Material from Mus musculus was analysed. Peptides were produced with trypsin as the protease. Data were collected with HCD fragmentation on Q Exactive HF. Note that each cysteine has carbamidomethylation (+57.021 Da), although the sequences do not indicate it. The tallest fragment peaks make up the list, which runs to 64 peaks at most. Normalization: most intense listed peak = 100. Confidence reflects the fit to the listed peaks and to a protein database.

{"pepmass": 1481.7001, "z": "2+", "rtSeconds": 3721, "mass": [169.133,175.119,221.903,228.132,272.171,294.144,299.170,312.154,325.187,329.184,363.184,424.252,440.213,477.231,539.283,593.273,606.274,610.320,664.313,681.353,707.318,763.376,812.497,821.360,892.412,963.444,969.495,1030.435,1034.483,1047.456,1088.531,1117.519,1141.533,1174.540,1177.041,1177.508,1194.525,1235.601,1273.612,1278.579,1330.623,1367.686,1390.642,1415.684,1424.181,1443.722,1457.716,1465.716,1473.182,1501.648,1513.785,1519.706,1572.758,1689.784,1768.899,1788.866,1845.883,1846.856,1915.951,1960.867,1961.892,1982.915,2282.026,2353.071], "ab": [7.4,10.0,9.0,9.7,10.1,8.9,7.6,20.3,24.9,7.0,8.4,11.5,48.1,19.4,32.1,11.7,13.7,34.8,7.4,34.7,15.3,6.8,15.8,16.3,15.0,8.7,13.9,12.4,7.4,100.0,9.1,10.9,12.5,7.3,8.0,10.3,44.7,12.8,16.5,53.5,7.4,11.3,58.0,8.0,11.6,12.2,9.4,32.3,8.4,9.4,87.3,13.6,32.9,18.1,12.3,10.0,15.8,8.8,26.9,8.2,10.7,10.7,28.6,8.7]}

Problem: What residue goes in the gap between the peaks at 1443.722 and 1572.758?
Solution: With a residue mass of 129.043, glutamate (E) matches the gap of 129.036.

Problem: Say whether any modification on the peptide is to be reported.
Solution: No, there is none to report.

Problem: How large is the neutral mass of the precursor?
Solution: Evaluating 2 × (m/z − 1.00728) gives 2961.386 Da.

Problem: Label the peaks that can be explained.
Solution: 228.132 int VQ, 294.144 b3-H2O, 299.170 int QVA, 312.154 b3, 325.187 int PVQ, 363.184 y3, 424.252 int PVQV, 440.213 b4, 477.231 y4, 539.283 b5, 606.274 y5, 610.320 b6, 681.353 b7, 707.318 y6, 821.360 y7, 963.444 b10-NH3, 1030.435 y9-NH3, 1047.456 y9, 1117.519 b11, 1141.533 y21++, 1174.540 b12, 1177.041 y22++, 1177.508 y10-NH3, 1194.525 y10, 1273.612 b13, 1330.623 b14, 1390.642 y12, 1415.684 y27-NH3++, 1424.181 y27++, 1443.722 b15, 1473.182 parent-NH3++, 1519.706 y13, 1572.758 b16, 1689.784 y15, 1768.899 b18, 1788.866 y16, 1845.883 y17, 1915.951 b19, 1982.915 y18, 2282.026 y21, 2353.071 y22

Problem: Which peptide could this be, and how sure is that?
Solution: {"DPVQVAAPSDHGVGIEPVFPENTENSEK": "high, 99%"}

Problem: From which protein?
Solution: Tripeptidyl-peptidase 2 (Tpp2, Q64514), residues 537 to 564.

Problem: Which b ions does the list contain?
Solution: b3, b4, b5, b6, b7, b11, b12, b13, b14, b15, b16, b18 and b19.

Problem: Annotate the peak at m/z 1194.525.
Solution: That peak, m/z 1194.525, is y10: the last 10 residues (FPENTENSEK), charge 1+.